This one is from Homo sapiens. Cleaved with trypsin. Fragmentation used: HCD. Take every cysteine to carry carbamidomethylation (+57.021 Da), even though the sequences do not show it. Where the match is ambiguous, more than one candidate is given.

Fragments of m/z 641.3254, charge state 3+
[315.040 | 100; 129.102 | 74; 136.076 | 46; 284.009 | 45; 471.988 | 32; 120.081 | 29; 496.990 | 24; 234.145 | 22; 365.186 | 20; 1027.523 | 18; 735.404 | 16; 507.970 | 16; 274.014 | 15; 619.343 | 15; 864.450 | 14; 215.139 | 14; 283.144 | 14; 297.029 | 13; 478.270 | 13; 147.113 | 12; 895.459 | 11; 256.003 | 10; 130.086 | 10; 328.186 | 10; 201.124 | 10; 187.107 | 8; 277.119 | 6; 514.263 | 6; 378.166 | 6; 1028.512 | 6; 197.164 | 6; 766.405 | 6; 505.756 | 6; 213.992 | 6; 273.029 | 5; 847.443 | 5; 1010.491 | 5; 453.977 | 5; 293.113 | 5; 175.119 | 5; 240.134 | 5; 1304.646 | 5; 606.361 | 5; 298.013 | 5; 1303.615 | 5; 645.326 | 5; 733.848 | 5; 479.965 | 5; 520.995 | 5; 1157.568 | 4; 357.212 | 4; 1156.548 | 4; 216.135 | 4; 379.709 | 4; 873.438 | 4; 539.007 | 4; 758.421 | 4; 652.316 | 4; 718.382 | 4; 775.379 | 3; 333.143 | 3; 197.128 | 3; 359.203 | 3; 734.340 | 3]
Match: KLDVYFEYEEKIMSK
Estimated probability: 99%
Not ruled out: n/a
Mods: none
Calculated mass: 1920.9543 Da
Matched intensity: 48%
Bond coverage: 12 of 14
Species: Homo sapiens
Observed mass: 1920.954 Da
Ion assignments:
y1	147.11
y2	234.15
y3	365.19
y4	478.27
y5	606.36
y6	735.40
y7	864.45
y8	1027.52
y8++	514.26
y9	1156.55
y10	1303.62
y10++	652.32
y11++	733.85
b3	357.21
b5	619.34
b6	766.41
b7	895.46
y1-H2O	129.10
y1-NH3	130.09
y2-H2O	216.14
y6-NH3	718.38
y6-H2O++	359.20
y8-NH3	1010.49
y8-NH3++	505.76
internal LDV	328.19
internal DVY	378.17
imm(F)	120.08
imm(Y)	136.08